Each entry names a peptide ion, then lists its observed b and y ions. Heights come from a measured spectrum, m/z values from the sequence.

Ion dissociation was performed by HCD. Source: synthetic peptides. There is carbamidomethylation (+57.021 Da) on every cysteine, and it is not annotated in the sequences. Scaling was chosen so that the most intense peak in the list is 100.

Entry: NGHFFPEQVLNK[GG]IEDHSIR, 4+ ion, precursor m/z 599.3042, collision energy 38
{175.119, 25} y1
{256.651, 5} y4++
{288.203, 9} y2
{309.131, 35} b3
{314.164, 2} y5++
{350.664, 12} b6++
{375.235, 24} y3
{415.185, 9} b7++
{435.227, 10} y7++
{456.199, 49} b4
{512.294, 72} y4
{556.296, 24} y8++
{603.267, 100} b5
{613.318, 28} y9++
{627.321, 30} y5
{669.860, 26} y10++
{700.320, 4} b6
{719.394, 7} y11++
{756.363, 74} y6
{829.363, 20} b7
{869.448, 73} y7
{957.421, 18} b8
{1056.490, 3} b9
{1111.585, 19} y8
{1225.628, 13} y9
{1338.712, 7} y10

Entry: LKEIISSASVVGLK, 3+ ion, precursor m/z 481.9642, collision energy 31
{147.113, 17} y1
{159.113, 11} y3++
{242.186, 15} b2
{258.181, 3} y5++
{260.197, 8} y2
{301.697, 2} y6++
{317.218, 41} y3
{337.216, 2} y7++
{342.718, 4} b6++
{371.229, 20} b3
{416.287, 66} y4
{484.313, 38} b4
{515.355, 26} y5
{597.397, 12} b5
{602.387, 100} y6
{665.901, 3} y13++
{673.424, 48} y7
{684.429, 5} b6
{760.456, 34} y8
{771.461, 8} b7
{842.498, 3} b8
{847.488, 38} y9
{929.530, 2} b9
{960.572, 2} y10

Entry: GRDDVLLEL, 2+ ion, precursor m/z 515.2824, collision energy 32
{132.102, 32} y1
{214.130, 1} b2
{261.145, 8} y2
{328.672, 3} b6++
{329.157, 1} b3
{374.229, 2} y3
{385.214, 1} b7++
{444.184, 22} b4
{543.252, 35} b5
{656.336, 100} b6
{769.420, 63} b7
{898.463, 31} b8

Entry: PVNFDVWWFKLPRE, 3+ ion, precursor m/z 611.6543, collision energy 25
{148.060, 4} y1
{197.128, 22} b2
{311.171, 8} b3
{321.700, 2} y5++
{395.235, 6} y6++
{401.214, 9} y3
{488.274, 5} y7++
{514.298, 9} y4
{573.267, 6} b5
{581.314, 4} y8++
{630.848, 8} y9++
{642.393, 16} y5
{672.335, 6} b6
{688.362, 9} y10++
{761.896, 13} y11++
{789.462, 18} y6
{818.917, 100} y12++
{858.414, 3} b7
{868.451, 25} y13++
{975.541, 6} y7

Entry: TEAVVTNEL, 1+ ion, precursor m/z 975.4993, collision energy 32
{231.098, 28} b2
{261.145, 5} y2
{302.135, 100} b3
{375.187, 4} y3
{401.203, 62} b4
{476.235, 5} y4
{500.271, 8} b5
{575.304, 2} y5
{601.319, 4} b6
{844.405, 5} b8

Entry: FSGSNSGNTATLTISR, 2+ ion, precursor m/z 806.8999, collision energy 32
{175.119, 18} y1
{235.108, 28} b2
{262.151, 53} y2
{292.129, 6} b3
{375.235, 34} y3
{379.161, 9} b4
{476.283, 73} y4
{493.204, 9} b5
{580.236, 7} b6
{589.367, 42} y5
{617.823, 2} y12++
{637.258, 2} b7
{689.850, 3} y14++
{690.414, 77} y6
{733.366, 3} y15++
{751.301, 4} b8
{761.452, 75} y7
{852.348, 2} b9
{862.499, 67} y8
{976.542, 44} y9
{1024.433, 2} b11
{1033.564, 100} y10
{1120.596, 86} y11
{1234.639, 37} y12
{1321.671, 11} y13
{1378.692, 18} y14
{1465.724, 4} y15